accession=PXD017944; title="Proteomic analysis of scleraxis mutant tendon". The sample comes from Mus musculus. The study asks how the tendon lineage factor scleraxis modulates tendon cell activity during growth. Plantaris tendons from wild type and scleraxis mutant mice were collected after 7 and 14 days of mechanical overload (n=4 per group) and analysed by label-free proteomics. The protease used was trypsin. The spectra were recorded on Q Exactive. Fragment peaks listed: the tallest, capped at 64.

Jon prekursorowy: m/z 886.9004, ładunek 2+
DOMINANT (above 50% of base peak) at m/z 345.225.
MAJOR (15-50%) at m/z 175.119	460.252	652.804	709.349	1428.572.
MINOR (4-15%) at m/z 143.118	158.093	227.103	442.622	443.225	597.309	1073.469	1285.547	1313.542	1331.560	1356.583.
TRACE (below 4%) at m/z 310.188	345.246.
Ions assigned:
- 175.119: y1 +R
- 345.225: y3 +GI
- 460.252: y4 +D
- 1285.547: y10
- 1313.542: b10
- 1428.572: b11 +D
- 158.093: y1-NH3
- 443.225: y4-NH3
Plausible peptides:
1) WTISHFSFC[Carbamidomethyl]M[Oxidation]DGIR [medium]
2) W[Oxidation]TISHFSFC[Carbamidomethyl]MDGIR [very low]
3) WTISH[Oxidation]FSFC[Carbamidomethyl]MDGIR [very low]
The peaks do not settle the modification site.
Precursor neutral mass: 1771.786 Da